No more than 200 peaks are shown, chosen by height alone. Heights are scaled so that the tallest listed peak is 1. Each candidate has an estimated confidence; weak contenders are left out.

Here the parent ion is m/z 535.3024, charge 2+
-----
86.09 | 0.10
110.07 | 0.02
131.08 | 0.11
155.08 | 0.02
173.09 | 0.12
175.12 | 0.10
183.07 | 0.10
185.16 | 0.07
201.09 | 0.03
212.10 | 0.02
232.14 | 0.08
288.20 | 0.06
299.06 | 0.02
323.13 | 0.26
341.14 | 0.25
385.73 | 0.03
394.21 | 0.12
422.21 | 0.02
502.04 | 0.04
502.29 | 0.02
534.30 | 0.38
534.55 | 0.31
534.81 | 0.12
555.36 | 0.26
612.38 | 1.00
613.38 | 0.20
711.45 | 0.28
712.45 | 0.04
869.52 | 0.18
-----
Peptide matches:
#1 EAGTVGPLLGR | 99%
Mods: none
Formula: C46H80N14O15
Mass error: -2.3 ppm
Share of listed intensity explained: 56%
Backbone bonds with an ion: 5 of 10
Protein match: Glutamyl-tRNA reductase (hemA, Q88PW6)
Precursor neutral mass: 1068.590 Da
Assignments: 232.14: y2 | 555.36: y5 | 612.38: y6 | 711.45: y7 | 869.52: y9 | 201.09: b2 | 341.14: b4-18 | 86.09: imm. L/I | 613.38: y6 M+1 | 712.45: y7 M+1

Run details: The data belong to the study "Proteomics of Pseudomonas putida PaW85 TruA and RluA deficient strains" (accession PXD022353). Taxonomy: Pseudomonas putida KT2440. Recorded for this sample: strain: PaW85 (KT2440 isogenic); material: whole cells; genotype: rluA deletion; medium: M9 glucose + casamino acids; time: mid-log phase. The digest was prepared with trypsin. Spectra from LTQ Orbitrap XL.